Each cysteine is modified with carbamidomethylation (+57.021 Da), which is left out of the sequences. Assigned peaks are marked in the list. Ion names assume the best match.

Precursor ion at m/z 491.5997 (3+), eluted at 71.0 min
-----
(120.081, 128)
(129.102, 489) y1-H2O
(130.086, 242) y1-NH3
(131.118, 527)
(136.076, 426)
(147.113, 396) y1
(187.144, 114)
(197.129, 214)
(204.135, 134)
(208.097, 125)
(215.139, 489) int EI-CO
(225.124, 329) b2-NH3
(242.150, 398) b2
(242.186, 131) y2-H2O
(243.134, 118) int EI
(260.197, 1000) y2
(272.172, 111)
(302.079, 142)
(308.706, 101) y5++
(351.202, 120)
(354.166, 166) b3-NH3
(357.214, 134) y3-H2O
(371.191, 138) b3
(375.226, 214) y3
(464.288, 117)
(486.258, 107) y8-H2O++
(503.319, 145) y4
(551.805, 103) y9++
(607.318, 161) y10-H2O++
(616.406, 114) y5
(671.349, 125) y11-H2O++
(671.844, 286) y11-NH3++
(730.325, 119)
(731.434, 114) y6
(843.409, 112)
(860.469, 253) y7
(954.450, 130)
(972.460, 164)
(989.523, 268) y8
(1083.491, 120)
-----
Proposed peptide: LQEIEEDLKDLK
Assignment confidence: 99%
PTMs: none
Elemental formula: C64H109N15O24
Theoretical neutral mass: 1471.7770 Da
Share of listed intensity explained: 68%
Observed mass: 1471.777 Da
Order not fixed by the main ion series: L1-Q2

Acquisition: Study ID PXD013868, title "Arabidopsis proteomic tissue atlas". The sample under study is from Arabidopsis thaliana. Conditions of this sample: strain: Columbia-0; genotype: wild type. Proteolysis: trypsin. Acquisition details: instrument Q Exactive HF, fragmentation HCD.